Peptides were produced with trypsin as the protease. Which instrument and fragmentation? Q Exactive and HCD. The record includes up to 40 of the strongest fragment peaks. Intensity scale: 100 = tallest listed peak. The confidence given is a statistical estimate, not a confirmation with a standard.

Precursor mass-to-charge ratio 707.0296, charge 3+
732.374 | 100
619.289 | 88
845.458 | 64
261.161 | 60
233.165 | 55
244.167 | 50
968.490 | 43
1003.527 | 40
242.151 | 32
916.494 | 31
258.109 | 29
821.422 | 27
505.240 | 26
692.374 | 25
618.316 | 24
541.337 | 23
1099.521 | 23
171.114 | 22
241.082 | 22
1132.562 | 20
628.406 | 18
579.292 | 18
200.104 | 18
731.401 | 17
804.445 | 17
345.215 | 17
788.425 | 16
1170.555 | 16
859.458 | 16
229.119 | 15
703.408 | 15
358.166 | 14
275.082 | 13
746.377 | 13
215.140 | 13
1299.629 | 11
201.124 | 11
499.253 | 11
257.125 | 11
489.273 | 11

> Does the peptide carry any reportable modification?
Yes. On the peptide: carbamidomethylation on C16.

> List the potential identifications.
{"IFVEELGAQESALLNC(cam)TPK": "99%"}

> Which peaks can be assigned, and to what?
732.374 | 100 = y6
619.289 | 88 = y5
845.458 | 64 = y7
261.161 | 60 = b2
233.165 | 55 = a2
244.167 | 50 = y2
968.490 | 43 = ?
1003.527 | 40 = y9
242.151 | 32 = internal LGA
916.494 | 31 = y8
258.109 | 29 = internal QE
821.422 | 27 = ?
505.240 | 26 = ?
692.374 | 25 = ?
618.316 | 24 = b5
541.337 | 23 = ?
1099.521 | 23 = ?
171.114 | 22 = internal LG
241.082 | 22 = ?
1132.562 | 20 = y10
628.406 | 18 = ?
579.292 | 18 = ?
200.104 | 18 = internal AQ
731.401 | 17 = b6
804.445 | 17 = ?
345.215 | 17 = y3
788.425 | 16 = b7
1170.555 | 16 = ?
859.458 | 16 = b8
229.119 | 15 = internal VE
703.408 | 15 = a6
358.166 | 14 = ?
275.082 | 13 = internal NC(cam)
746.377 | 13 = ?
215.140 | 13 = ?
1299.629 | 11 = ?
201.124 | 11 = internal VE-CO
499.253 | 11 = ?
257.125 | 11 = internal GAQ
489.273 | 11 = b4